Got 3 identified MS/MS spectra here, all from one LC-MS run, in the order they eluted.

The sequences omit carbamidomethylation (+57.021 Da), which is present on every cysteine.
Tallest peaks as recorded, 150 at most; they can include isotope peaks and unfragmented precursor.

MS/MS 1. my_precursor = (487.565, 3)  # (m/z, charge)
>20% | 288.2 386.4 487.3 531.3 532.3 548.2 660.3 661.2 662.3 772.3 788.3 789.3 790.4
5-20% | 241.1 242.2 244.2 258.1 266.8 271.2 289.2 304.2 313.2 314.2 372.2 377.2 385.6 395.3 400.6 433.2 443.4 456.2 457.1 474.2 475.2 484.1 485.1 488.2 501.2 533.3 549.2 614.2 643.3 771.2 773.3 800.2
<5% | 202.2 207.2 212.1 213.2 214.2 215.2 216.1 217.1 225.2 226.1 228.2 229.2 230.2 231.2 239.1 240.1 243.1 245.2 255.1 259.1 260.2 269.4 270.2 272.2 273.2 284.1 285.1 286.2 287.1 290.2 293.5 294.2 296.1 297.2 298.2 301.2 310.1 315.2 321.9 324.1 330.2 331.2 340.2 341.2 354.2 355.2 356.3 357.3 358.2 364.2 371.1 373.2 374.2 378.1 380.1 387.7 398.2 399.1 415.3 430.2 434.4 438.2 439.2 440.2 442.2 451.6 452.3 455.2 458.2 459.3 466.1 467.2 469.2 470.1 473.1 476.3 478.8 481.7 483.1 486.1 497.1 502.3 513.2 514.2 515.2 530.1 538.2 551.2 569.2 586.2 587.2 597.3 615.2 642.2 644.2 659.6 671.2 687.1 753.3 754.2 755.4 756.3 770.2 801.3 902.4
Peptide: AYHEIWLDEER (0.99)
Modified residues: none
Intensity explained: 20%
Source protein: Sulfite reductase [NADPH] hemoprotein beta-component (cysI, O32213)
Residues: 184-194
Residues whose order the peaks leave open: A1-H3, E10-R11
Assigned peaks:
- 304.2: y2
- 372.2: b3
- 433.2: y3
- 434.4: y3+i
- 457.1: b7^2
- 501.2: b4
- 502.3: b4+i
- 548.2: y4
- 549.2: y4+i
- 614.2: b5
- 615.2: b5+i
- 661.2: y5
- 662.3: y5+i
- 800.2: b6
- 801.3: b6+i

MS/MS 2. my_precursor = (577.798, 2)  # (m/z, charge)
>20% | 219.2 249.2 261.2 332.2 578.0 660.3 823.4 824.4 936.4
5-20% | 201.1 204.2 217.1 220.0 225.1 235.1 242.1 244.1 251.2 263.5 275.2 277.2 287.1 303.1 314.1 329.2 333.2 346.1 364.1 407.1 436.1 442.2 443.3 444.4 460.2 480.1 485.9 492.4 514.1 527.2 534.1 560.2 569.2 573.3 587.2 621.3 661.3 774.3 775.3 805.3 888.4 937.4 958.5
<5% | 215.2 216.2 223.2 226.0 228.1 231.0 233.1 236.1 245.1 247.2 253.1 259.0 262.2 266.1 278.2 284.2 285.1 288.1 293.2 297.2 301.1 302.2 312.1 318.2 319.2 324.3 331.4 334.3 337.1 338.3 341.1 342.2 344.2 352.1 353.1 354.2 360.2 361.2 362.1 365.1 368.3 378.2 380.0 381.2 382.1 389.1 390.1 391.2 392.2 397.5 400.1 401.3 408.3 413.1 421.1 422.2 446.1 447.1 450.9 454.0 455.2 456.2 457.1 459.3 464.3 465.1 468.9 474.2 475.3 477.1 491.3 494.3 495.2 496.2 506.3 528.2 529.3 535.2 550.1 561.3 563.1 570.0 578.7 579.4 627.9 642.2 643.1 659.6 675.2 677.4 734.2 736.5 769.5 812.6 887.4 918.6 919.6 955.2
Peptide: SMLYSLQAGGK (0.99)
Modified residues: none
Intensity explained: 43%
Source protein: Farnesyl diphosphate synthase (ispA, P54383)
Residues: 36-46
Residues whose order the peaks leave open: S1-M2, Q7-A8, G10-K11
Assigned peaks:
- 201.1: b2-18
- 204.2: y2
- 219.2: b2
- 261.2: y3
- 332.2: y4 or b3
- 443.3: y5-17
- 444.4: y5-17+i
- 460.2: y5
- 477.1: b4-18
- 573.3: y6
- 660.3: y7
- 661.3: y7+i
- 823.4: y8
- 824.4: y8+i
- 936.4: y9
- 937.4: y9+i

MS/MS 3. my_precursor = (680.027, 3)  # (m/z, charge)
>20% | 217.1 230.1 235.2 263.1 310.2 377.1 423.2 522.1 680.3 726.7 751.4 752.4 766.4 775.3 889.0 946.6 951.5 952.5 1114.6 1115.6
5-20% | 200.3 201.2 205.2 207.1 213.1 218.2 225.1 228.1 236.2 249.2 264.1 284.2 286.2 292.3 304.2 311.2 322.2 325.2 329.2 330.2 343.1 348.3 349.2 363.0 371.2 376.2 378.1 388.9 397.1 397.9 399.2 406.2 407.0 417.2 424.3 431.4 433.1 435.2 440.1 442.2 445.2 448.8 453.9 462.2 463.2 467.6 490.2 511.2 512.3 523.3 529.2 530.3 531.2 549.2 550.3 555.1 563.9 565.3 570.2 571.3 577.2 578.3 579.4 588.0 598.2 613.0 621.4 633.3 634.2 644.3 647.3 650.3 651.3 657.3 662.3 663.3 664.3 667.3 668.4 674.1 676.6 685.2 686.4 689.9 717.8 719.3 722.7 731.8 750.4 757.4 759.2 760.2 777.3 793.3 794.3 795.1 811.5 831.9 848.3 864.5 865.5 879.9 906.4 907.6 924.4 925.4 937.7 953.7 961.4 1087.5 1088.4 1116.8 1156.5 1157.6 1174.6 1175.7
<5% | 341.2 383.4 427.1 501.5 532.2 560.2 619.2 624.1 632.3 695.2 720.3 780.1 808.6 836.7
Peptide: FDNLPHSIYSLTQVLYK (0.99)
Modified residues: none
Intensity explained: 41%
Source protein: Response regulator aspartate phosphatase A (rapA, Q00828)
Residues: 257-273
Residues whose order the peaks leave open: F1-D2, H6-I8
Assigned peaks:
- 235.2: a2
- 263.1: b2
- 310.2: y2
- 377.1: b3
- 378.1: b3+i
- 406.2: y3-17 or b7^2
- 423.2: y3
- 490.2: b4
- 522.1: y4
- 570.2: b5-17
- 633.3: y5-17
- 644.3: b11^2
- 650.3: y5
- 726.7: y12^2
- 751.4: y6
- 752.4: y6+i
- 775.3: y13^2
- 793.3: b7-18
- 831.9: y14^2
- 864.5: y7
- 865.5: y7+i
- 889.0: y15^2
- 906.4: b8-18
- 924.4: b8
- 946.6: b16^2
- 951.5: y8
- 1087.5: b9
- 1114.6: y9
- 1156.5: b10-18
- 1174.6: b10

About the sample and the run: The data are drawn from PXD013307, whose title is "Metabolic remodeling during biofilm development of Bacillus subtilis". The sample analysed here came from Bacillus subtilis subsp. subtilis NCIB 3610 = ATCC 6051 = DSM 10. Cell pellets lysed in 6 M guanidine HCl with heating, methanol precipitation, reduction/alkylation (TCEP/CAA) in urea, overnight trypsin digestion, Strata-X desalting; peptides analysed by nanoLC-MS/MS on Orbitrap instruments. Recorded for this sample: strain: NCIB 3610; material: pellicle biofilm cells; time: 28 h. Digested with trypsin. How were the ions fragmented? By HCD. Fragment masses are of low resolution, good to about 0.5 m/z.